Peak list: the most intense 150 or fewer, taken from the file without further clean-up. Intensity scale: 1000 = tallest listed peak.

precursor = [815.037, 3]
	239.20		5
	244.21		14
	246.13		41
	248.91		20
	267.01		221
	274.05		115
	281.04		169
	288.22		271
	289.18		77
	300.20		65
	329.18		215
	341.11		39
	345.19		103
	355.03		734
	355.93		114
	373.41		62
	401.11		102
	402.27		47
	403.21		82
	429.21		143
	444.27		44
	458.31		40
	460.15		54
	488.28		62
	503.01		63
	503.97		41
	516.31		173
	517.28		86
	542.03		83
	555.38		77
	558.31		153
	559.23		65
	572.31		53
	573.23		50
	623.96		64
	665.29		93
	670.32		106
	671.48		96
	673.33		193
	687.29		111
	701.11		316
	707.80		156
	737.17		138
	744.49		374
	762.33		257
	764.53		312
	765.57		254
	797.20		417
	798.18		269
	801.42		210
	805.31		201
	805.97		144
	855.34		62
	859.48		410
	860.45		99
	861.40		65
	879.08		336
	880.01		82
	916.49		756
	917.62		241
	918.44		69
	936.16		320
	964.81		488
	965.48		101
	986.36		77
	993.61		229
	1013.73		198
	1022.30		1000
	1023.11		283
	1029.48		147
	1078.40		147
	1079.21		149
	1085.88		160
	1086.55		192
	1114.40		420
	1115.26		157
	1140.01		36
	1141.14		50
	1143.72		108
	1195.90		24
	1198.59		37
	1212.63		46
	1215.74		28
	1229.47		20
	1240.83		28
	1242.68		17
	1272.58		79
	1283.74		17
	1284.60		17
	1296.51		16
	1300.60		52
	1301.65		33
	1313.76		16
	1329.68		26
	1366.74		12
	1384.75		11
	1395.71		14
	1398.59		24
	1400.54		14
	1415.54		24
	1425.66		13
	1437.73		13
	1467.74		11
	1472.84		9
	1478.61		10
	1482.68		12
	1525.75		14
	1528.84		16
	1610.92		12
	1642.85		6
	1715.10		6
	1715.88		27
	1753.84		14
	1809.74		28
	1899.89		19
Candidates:
#1 SEAIDGNGEIKGENID[Carbamidomethyl]ADNDGPR, probability 0.70
Precursor neutral mass: 2442.089 Da
Fragment annotation:
m/z 288.22: b3+
m/z 329.18: y3+
m/z 401.11: b4+
m/z 444.27: y4+
m/z 488.28: a5+
m/z 516.31: b5+
m/z 555.38: b6-H2O+
m/z 558.31: y5+
m/z 559.23: y5+ M+1
m/z 572.31: y10++
m/z 665.29: y12++
m/z 670.32: b7-NH3+
m/z 673.33: y6+
m/z 687.29: b7+
m/z 707.80: b14++
m/z 744.49: y7+ or b8+
m/z 764.53: b15++
m/z 855.34: b9-H2O+
m/z 879.08: y16++
m/z 916.49: y8+
m/z 917.62: y8+ M+1
m/z 936.16: y17++
m/z 964.81: y18++
m/z 986.36: b10+
m/z 1022.30: y19++
m/z 1029.48: y9+
m/z 1078.40: y20++ or b21-NH3++
m/z 1086.55: b21++
m/z 1114.40: y21++
m/z 1143.72: y10+
m/z 1272.58: y11+
m/z 1300.60: b13+
m/z 1301.65: b13+ M+1
m/z 1329.68: y12+

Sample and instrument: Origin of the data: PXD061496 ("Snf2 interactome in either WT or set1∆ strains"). Sample source (organism): Saccharomyces cerevisiae. Peptides were produced with trypsin as the protease. Instrument = Orbitrap Fusion. Fragment masses are of low resolution, good to about 0.5 m/z.